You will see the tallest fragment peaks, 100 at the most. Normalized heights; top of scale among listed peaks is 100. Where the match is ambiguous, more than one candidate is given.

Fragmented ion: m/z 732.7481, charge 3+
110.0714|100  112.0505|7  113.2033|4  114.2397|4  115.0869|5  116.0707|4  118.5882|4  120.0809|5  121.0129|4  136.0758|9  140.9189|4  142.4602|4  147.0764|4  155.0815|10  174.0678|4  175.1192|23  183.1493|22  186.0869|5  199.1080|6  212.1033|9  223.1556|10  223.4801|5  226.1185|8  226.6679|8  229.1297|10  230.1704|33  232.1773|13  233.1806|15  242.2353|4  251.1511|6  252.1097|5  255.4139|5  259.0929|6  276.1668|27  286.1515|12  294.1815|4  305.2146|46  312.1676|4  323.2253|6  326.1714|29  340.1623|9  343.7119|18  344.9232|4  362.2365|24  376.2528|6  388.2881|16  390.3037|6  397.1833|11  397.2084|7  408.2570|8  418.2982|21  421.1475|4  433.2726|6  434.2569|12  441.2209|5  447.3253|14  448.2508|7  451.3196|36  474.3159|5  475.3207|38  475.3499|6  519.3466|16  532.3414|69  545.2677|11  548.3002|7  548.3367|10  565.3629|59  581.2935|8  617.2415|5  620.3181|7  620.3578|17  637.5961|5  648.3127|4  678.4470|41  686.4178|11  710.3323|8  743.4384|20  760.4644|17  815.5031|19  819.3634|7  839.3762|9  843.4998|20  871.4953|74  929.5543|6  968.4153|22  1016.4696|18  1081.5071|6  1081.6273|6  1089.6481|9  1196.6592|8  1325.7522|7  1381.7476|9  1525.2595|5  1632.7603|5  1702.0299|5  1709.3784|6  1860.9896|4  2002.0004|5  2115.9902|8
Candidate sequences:
1. (tmtpro)-GLGPGGQPIDANHLNK(tmtpro), probability 99%
Formula: C84[13C]14H160N24[15N]4O28
Theoretical neutral mass: 2195.2308 Da
Share of listed intensity explained: 55%
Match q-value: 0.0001
Protein match: Heterogeneous nuclear ribonucleoprotein M (HNRNPM, P52272)
Residues: 307-322
Species: Homo sapiens
Stretches of unproven order: P4-G5, P8-I9
Peaks accounted for: 110.0714 immonium H, 155.0815 internal GP, 186.0869 internal GQ, 212.1033 internal GPG, 223.1556 internal HL-CO, 226.1185 internal QP, 251.1511 internal HL, 252.1097 internal NH, 305.2146 tag ion, 326.1714 internal PID, 340.1623 internal PGGQ, 362.2365 b1, 397.2084 internal PIDA, 408.2570 y4²⁺, 447.3253 a2, 451.3196 y1, 475.3207 b2, 532.3414 b3, 548.3367 y2-NH3, 565.3629 y2, 648.3127 internal PIDANH, 678.4470 y3, 686.4178 b5, 743.4384 b6, 815.5031 y4, 843.4998 a7, 871.4953 b7, 929.5543 y5, 1081.6273 b9, 1196.6592 b10, 1325.7522 y9, 1381.7476 b12

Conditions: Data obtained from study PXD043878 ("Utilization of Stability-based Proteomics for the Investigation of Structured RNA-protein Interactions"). The origin of the sample is Homo sapiens. Experimental condition: strain: LNCaP; material: nuclear lysate. Proteins were digested with trypsin. Acquired on Orbitrap Exploris 480 with HCD.